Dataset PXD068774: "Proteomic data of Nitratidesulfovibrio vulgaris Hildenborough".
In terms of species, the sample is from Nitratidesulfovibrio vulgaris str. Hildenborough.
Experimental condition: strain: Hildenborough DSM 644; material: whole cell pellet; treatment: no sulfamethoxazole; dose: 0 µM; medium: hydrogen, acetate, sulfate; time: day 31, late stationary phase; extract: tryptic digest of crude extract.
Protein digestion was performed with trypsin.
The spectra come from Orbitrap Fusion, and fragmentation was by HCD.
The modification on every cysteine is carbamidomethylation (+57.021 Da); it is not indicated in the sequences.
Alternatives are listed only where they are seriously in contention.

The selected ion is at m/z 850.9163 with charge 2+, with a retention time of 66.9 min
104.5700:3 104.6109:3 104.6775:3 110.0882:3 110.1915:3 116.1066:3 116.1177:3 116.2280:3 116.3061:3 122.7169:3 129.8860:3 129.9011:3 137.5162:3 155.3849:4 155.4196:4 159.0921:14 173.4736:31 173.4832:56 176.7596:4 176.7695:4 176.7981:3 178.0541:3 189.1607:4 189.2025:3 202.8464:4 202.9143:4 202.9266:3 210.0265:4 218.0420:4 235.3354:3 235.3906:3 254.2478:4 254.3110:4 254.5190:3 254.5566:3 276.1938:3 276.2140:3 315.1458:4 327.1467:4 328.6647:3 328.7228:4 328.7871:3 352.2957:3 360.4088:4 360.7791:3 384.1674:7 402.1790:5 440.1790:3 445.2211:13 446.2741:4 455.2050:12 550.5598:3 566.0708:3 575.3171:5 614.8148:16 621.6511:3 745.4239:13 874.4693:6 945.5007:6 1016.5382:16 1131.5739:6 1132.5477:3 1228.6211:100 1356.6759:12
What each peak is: {"159.0921": "imm W", "315.1458": "int WGA", "327.1467": "b_3-H2O", "384.1674": "b_4-H2O", "402.1790": "b_4", "446.2741": "y_4", "455.2050": "b_5-H2O", "575.3171": "y_5", "614.8148": "y_12++", "745.4239": "y_7", "874.4693": "y_8", "945.5007": "y_9", "1016.5382": "y_10", "1131.5739": "y_11", "1228.6211": "y_12", "1356.6759": "y_14"}
ID: ASWGAPDAAEGIETGLR (high)
PTMs: none; Molecular formula: C73H113N21O26; Calculated mass: 1699.8166 Da; Precursor error: +0.9 ppm; Bonds covered: 10 of 16; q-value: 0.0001; Source protein: Membrane protein, putative (DVU_2485, Q728W7); Position in protein: 209-225; Order not shown by the fragments: A1-W3, G11-I12, T14-R17